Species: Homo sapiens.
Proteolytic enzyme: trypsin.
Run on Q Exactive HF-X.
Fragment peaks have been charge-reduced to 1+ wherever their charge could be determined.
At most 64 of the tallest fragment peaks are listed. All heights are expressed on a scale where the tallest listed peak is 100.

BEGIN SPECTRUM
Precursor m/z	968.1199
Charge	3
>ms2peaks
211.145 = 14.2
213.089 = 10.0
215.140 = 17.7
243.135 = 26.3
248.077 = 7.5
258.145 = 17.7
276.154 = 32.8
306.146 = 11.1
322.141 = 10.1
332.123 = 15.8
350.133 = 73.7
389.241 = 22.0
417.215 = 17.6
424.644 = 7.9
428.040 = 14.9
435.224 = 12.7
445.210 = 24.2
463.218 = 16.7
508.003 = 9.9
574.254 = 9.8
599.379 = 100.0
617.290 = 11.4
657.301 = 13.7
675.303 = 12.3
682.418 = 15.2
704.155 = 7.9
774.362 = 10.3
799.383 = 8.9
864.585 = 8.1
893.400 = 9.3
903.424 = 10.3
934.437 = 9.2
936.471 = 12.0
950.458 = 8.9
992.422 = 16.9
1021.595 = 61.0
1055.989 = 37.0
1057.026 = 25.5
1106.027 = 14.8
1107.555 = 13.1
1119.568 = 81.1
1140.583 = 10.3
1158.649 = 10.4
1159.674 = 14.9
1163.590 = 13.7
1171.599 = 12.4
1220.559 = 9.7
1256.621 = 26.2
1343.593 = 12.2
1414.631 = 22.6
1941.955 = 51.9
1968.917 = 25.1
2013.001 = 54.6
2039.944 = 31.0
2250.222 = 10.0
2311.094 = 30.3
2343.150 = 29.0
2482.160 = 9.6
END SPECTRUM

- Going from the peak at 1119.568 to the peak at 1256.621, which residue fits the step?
  For a gap of 137.053, the match is histidine (H), with residue mass 137.059.

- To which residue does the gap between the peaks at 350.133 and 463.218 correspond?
  A difference of 113.085 is observed; it matches leucine or isoleucine (L/I), residue mass 113.084.

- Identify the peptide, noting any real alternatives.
  EGYLETVAAYYEEQHPELT[Phospho]PLLEK
Posterior probability: 99%
Alternative assignments: n/a

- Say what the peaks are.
  y5 at 599.379, y9 at 1119.568, b3 at 350.133, y9-H3PO4 at 1021.595, y17-H3PO4 at 2013.001, y16-H3PO4 at 1941.955, y17 2+ at 1055.989, y2 at 276.154, y16 at 2039.944, y19 at 2311.094, int. LE at 243.135, y10 at 1256.621, y15 at 1968.917, b4-H2O at 445.210, y3 at 389.241, int. LE-CO at 215.140, y2-H2O at 258.145, b4 at 463.218, b3-H2O at 332.123, y6-H3PO4 at 682.418, int. PL at 211.145, a4 at 435.224, y20-H3PO4 2+ at 1171.599, b6-H2O at 675.303, int. AAY at 306.146, y10-H3PO4 at 1158.649, y14 2+ at 903.424, b7-H2O at 774.362, a3 at 322.141, b5-H2O at 574.254, y20 2+ at 1220.559, b9 at 934.437